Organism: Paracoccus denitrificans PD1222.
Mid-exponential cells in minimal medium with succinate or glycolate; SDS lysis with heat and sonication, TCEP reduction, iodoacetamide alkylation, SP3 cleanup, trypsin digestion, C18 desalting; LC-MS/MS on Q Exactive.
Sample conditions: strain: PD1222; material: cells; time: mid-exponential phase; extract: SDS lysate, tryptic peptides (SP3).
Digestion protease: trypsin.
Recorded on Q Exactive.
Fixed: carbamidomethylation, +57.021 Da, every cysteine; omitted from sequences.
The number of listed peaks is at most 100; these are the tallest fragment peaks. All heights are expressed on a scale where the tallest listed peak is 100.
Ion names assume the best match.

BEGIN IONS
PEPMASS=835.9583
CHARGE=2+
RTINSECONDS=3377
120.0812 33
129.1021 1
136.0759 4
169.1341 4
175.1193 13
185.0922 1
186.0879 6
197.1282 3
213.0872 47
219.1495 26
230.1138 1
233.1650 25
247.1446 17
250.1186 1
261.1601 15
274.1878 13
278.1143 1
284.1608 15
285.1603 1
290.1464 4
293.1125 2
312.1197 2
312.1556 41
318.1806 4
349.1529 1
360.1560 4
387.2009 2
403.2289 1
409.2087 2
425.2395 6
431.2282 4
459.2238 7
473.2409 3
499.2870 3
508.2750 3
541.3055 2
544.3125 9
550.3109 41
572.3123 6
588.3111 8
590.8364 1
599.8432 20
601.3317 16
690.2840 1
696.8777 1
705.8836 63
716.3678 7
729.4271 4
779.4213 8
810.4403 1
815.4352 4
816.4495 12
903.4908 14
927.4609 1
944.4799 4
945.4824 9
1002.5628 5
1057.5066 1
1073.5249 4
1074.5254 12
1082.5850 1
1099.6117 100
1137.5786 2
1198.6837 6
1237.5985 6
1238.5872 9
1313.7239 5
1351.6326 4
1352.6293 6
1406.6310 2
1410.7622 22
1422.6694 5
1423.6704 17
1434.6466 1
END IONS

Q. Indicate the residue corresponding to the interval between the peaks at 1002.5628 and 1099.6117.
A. Observed difference: 97.0489. Matching residue: proline (P). Residue mass: 97.0528.

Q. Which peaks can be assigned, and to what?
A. imm(F) at 120.0812 | int VP-CO at 169.1341 | y1 at 175.1193 | int PD-CO at 185.0922 | int VP at 197.1282 | int PD at 213.0872 | a2 at 233.1650 | b2 at 261.1601 | y2 at 274.1878 | int PVS at 284.1608 | int PDV at 312.1556 | int FPD at 360.1560 | y3 at 403.2289 | int PDVP at 409.2087 | int FPDV at 459.2238 | b4 at 473.2409 | int PVSSK at 499.2870 | int PDVPV at 508.2750 | y10-H2O^2+ at 541.3055 | a5 at 544.3125 | y10^2+ at 550.3109 | b5 at 572.3123 | y11-H2O^2+ at 590.8364 | y11^2+ at 599.8432 | y5 at 601.3317 | y13-H2O^2+ at 696.8777 | y13^2+ at 705.8836 | y6 at 729.4271 | y14^2+ at 779.4213 | y8 at 903.4908 | y9 at 1002.5628 | y10-NH3 at 1082.5850 | y10 at 1099.6117 | y11 at 1198.6837 | y13 at 1410.7622

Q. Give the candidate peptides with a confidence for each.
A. IFPDVPVSSKPTEVR
Confidence: confident
Close rivals: -
Probable second peptide in the scan: FVANYEEVQGQIDR (2+), giving b2 at 247.1446 | y2 at 290.1464 | b3 at 318.1806 | y5 at 588.3111 | y6 at 716.3678 | y7 at 815.4352 | y8 at 944.4799 | y9 at 1073.5249